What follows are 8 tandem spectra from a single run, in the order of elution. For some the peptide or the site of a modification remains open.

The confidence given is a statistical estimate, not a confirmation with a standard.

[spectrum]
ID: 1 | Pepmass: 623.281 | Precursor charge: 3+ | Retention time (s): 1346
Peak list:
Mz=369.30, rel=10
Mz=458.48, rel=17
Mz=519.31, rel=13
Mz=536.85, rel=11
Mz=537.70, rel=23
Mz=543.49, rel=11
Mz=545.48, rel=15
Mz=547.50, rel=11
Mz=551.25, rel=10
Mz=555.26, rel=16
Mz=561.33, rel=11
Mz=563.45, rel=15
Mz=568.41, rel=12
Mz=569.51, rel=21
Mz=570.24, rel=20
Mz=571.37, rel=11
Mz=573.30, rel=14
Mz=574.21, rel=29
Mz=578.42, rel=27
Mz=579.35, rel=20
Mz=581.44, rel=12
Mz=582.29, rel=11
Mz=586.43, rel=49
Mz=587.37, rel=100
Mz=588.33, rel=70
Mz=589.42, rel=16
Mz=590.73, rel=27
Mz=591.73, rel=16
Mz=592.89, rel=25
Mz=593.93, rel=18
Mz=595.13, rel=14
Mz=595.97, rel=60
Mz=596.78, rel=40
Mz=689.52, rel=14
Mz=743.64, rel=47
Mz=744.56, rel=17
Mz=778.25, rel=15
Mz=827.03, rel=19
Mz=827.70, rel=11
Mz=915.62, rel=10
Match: SQS[+79.9663]PLRGM[+15.9949]PETTQPDK
Confidence in the match: moderate
Next best: S[+79.9663]QSPLRGM[+15.9949]PETTQPDK - very weak
Too few site-determining ions to place the modification firmly.
Ions assigned, assuming the first: 458.48 = y8(2+); 581.44 = b10-18(2+); 689.52 = y6; 743.64 = y13(2+); 827.03 = y14(2+); 915.62 = y8

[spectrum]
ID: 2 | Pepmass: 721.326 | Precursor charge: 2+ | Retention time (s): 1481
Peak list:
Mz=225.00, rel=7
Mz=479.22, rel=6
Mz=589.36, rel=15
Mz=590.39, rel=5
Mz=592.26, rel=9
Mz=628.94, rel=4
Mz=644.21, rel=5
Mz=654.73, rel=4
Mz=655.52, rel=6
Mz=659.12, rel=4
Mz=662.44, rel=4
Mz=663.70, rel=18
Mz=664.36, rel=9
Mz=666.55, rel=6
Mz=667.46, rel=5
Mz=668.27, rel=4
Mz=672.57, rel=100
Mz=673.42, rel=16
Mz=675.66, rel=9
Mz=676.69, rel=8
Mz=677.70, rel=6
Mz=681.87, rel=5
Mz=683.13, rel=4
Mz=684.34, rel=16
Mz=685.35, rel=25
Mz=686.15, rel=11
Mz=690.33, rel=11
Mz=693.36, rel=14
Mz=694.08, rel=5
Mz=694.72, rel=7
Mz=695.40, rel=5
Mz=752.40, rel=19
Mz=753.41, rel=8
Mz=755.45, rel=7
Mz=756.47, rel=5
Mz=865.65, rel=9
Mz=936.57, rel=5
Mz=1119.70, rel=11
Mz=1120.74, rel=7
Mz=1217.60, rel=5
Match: SHNS[+79.9663]ALYSQVQK
Confidence in the match: very strong
Next best: none close
Ions assigned: 225.00 = b2; 479.22 = b5-98; 589.36 = y5; 590.39 = y5 13C; 592.26 = b6-98; 628.94 = y11-98(2+); 672.57 = precursor-98(2+); 690.33 = b6; 752.40 = y6; 753.41 = y6 13C; 755.45 = b7-98; 865.65 = y7; 936.57 = y8; 1119.70 = y10-98; 1120.74 = y10-98 13C; 1217.60 = y10

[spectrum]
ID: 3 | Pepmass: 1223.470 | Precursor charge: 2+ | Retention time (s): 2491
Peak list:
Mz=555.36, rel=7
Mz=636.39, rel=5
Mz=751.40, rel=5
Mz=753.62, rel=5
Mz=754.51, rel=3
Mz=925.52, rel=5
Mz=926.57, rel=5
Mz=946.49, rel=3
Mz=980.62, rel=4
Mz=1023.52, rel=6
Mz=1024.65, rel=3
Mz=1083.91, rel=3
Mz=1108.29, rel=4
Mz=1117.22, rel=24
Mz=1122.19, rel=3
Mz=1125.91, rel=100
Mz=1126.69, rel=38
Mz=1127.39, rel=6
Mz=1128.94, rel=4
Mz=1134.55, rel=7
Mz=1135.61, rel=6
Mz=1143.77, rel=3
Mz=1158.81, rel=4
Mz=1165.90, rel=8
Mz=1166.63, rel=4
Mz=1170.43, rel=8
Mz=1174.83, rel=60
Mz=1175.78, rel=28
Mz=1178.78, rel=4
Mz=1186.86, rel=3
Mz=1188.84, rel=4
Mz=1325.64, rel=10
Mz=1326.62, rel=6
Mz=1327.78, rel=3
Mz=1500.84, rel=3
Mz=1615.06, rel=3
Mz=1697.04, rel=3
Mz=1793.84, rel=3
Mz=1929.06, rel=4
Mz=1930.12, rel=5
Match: LARVDS[+79.9663]EGDFS[+79.9663]ENDDAAGDFR
Confidence in the match: strong
Next best: none close
Ions assigned: 555.36 = b5; 636.39 = y6; 751.40 = y7; 753.62 = b7-98; 754.51 = b7-98 13C; 925.52 = b9-98; 946.49 = y16(2+); 980.62 = y9; 1023.52 = b9; 1024.65 = b9 13C; 1170.43 = b10; 1174.83 = precursor-98(2+); 1325.64 = y12-98; 1326.62 = y12-98 13C

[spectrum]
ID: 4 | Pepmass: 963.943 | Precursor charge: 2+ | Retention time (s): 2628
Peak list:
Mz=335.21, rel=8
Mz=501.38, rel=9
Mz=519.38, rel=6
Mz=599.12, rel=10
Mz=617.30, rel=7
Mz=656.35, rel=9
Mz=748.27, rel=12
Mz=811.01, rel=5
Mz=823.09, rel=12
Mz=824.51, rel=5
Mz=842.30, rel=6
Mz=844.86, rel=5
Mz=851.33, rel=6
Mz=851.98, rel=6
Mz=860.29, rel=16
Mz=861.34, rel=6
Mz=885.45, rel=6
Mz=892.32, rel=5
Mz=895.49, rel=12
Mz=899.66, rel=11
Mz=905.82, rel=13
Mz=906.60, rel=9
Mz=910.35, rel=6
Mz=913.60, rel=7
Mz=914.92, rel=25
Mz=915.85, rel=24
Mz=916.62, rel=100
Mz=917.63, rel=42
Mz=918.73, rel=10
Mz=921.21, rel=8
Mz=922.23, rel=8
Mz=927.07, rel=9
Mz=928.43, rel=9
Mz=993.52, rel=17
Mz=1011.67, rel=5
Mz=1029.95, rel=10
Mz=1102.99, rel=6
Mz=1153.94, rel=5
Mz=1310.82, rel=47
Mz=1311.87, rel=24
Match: [-17.0265]-QPGS[+79.9663]PSPPSIPETGQGVTK
Confidence in the match: moderate
Next best: [-17.0265]-QPGSPS[+79.9663]PPSIPETGQGVTK - very weak
Too few site-determining ions to place the modification firmly.
Ions assigned, assuming the first: 335.21 = b4-98; 519.38 = b6-98; 617.30 = b6; 748.27 = y15(2+); 811.01 = y17-98(2+); 860.29 = y17(2+); 899.66 = y18-18(2+) or y9-17; 913.60 = b10-98; 914.92 = precursor-98(2+); 916.62 = y9; 917.63 = y9 13C; 993.52 = b10-18; 1029.95 = y10; 1310.82 = y13; 1311.87 = y13 13C

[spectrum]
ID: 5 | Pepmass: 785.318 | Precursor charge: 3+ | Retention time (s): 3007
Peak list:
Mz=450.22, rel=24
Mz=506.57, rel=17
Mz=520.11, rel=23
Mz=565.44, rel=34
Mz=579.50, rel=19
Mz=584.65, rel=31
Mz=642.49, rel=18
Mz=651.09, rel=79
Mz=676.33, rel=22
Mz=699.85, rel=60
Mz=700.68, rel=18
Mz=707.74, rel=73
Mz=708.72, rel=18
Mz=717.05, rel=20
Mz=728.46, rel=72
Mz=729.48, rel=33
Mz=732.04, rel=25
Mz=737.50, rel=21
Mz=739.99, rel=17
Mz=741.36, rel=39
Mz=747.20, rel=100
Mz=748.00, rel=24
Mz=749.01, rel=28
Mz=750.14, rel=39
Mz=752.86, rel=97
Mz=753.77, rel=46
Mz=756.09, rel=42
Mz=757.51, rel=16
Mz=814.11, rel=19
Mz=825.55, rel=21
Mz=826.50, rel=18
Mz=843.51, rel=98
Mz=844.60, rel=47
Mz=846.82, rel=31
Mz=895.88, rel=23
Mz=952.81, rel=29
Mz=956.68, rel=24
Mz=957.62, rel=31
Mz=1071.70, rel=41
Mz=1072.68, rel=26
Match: RSAAEM[+15.9949]YGS[+79.9663]SFDLDYDFQR
Confidence in the match: weak
Next best: RSAAEM[+15.9949]Y[+79.9663]GSSFDLDYDFQR - very weak; RSAAEM[+15.9949]YGSS[+79.9663]FDLDYDFQR - very weak; RS[+79.9663]AAEM[+15.9949]YGSSFDLDYDFQR - very weak
Too few site-determining ions to place the modification firmly.
Ions assigned, assuming the first: 450.22 = y3; 520.11 = b10-98(2+); 565.44 = y4; 642.49 = b11(2+); 651.09 = b12-98(2+); 699.85 = b12(2+); 707.74 = b13-98(2+); 728.46 = y5; 729.48 = y5 13C; 752.86 = precursor-98(3+); 814.11 = b14(2+); 825.55 = b7; 843.51 = y6; 844.60 = y6 13C; 846.82 = y13(2+) or b15-98(2+); 952.81 = b16(2+); 956.68 = y7; 1071.70 = y8; 1072.68 = y8 13C

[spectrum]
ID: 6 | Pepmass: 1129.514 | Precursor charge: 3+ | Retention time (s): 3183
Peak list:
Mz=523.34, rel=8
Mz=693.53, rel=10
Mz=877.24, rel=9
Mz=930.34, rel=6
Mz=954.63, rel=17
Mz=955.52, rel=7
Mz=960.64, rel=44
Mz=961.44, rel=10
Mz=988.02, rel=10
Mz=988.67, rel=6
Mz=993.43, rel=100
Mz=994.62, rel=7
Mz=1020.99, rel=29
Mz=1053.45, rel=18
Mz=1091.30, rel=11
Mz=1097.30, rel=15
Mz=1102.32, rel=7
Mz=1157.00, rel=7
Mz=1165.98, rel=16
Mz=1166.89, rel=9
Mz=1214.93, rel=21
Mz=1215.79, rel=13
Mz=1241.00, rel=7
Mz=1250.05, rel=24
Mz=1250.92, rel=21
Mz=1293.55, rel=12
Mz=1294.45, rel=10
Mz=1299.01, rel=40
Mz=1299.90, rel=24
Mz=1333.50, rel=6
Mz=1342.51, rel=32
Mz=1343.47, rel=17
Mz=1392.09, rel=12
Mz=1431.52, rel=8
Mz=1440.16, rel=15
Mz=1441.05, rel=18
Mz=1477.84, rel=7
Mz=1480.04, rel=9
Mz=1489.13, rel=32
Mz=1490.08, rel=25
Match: TQT[+79.9663]PPVSPAPQPTEERLPSSPVY[+79.9663]EDAASFK
Confidence in the match: very weak
Next best: TQTPPVS[+79.9663]PAPQPTEERLPSSPVY[+79.9663]EDAASFK - very weak; T[+79.9663]QTPPVSPAPQPTEERLPSSPVY[+79.9663]EDAASFK - very weak; TQT[+79.9663]PPVSPAPQPTEERLPSS[+79.9663]PVYEDAASFK - very weak
Too few site-determining ions to place the modification firmly.
Ions assigned, assuming the first: 523.34 = y5; 693.53 = b7-98; 960.64 = y26(3+); 1053.45 = y18(2+) or y28(3+); 1097.30 = precursor-98(3+); 1102.32 = y19(2+); 1157.00 = y20-18(2+); 1165.98 = y20(2+); 1214.93 = y21(2+); 1241.00 = y22-18(2+); 1250.05 = y22(2+); 1293.55 = y11; 1294.45 = y11 13C; 1299.01 = y23(2+); 1342.51 = y24(2+); 1392.09 = y25(2+); 1440.16 = y26(2+); 1477.84 = y13; 1489.13 = y27(2+)

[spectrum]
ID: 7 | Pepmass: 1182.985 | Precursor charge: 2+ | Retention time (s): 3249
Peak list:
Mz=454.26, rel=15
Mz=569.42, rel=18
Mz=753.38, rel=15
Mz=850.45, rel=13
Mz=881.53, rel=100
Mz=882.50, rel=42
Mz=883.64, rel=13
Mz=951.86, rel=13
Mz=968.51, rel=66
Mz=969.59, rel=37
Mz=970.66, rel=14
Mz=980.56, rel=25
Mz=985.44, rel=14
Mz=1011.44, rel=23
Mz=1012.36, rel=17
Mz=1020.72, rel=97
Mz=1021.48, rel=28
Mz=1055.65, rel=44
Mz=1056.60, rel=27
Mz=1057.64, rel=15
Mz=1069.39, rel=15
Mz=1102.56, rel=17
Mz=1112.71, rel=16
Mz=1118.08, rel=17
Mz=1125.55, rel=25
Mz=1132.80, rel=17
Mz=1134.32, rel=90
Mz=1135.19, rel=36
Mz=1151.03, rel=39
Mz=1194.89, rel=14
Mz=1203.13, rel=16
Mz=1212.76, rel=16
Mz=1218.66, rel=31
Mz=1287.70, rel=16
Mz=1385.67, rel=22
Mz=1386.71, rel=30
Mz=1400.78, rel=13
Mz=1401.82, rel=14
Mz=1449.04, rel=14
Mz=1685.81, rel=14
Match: INPIY[+79.9663]DALS[+79.9663]YSSPSDSYQGK
Confidence in the match: moderate
Next best: none close
Ions assigned: 850.45 = b7-17; 881.53 = y8; 882.50 = y8 13C; 968.51 = y9; 969.59 = y9 13C; 980.56 = b8; 1020.72 = y18-98(2+); 1055.65 = y10; 1056.60 = y10 13C; 1069.39 = y18(2+); 1134.32 = precursor-98(2+); 1212.76 = b10-98; 1218.66 = y11; 1287.70 = y12-98; 1385.67 = y12; 1386.71 = b12-98; 1400.78 = y13-98; 1401.82 = y13-98 13C; 1685.81 = b15-98

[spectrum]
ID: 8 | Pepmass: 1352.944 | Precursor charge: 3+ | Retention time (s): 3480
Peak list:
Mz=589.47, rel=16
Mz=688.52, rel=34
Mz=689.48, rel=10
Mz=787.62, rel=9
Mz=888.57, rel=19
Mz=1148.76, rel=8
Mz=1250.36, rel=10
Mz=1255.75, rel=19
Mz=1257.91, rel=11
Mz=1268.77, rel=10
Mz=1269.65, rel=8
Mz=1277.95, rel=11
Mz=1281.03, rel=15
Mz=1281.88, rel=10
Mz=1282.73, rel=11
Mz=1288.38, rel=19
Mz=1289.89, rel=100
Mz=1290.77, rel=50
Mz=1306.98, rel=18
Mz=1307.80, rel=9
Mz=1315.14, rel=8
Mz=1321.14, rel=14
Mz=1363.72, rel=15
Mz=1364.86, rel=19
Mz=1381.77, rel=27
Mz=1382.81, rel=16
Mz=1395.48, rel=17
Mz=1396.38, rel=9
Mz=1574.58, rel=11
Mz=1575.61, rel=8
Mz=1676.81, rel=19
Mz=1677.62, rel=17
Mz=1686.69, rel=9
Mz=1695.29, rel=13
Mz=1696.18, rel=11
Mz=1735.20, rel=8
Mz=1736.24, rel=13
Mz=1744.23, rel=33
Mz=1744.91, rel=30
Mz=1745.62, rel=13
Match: LNTLEPLEDQDLPM[+15.9949]NELDES[+79.9663]EEEEM[+15.9949]ITVVLEEAK
Confidence in the match: strong
Next best: none close
Ions assigned: 589.47 = y5; 688.52 = y6; 689.48 = y6 13C; 787.62 = y7; 888.57 = y8; 1148.76 = y10; 1268.77 = b11; 1269.65 = b11 13C; 1289.89 = y22-98(2+) or y21(2+); 1363.72 = b12-18; 1364.86 = b12-17; 1381.77 = b12; 1382.81 = b12 13C; 1395.48 = y23(2+); 1574.58 = y26(2+); 1695.29 = y28(2+); 1744.23 = y29(2+)

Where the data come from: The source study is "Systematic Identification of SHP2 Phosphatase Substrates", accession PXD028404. The sample was obtained from Homo sapiens. The study identifies direct substrates of the tyrosine phosphatase SHP2 (PTPN11) by combining three phosphoproteomic experiments in SHP2-knockout HEK293 cells re-expressing wild-type or substrate-trapping (C459S/D425A) SHP2 after EGF stimulation. The experiments are pull-down of the trapping mutant complex, global phosphotyrosine profiling, and an in vitro dephosphorylation assay of vanadate-released trapped substrates. DOK1 pull-downs were used for validation. Conditions of this sample: strain: HEK293 SHP2 knockout; material: cells; genotype: wild-type SHP2; treatment: EGF. Cleaved with trypsin. The spectra come from LTQ Orbitrap Velos, and fragmentation was by CID. Fragment m/z values are accurate only to about 0.5.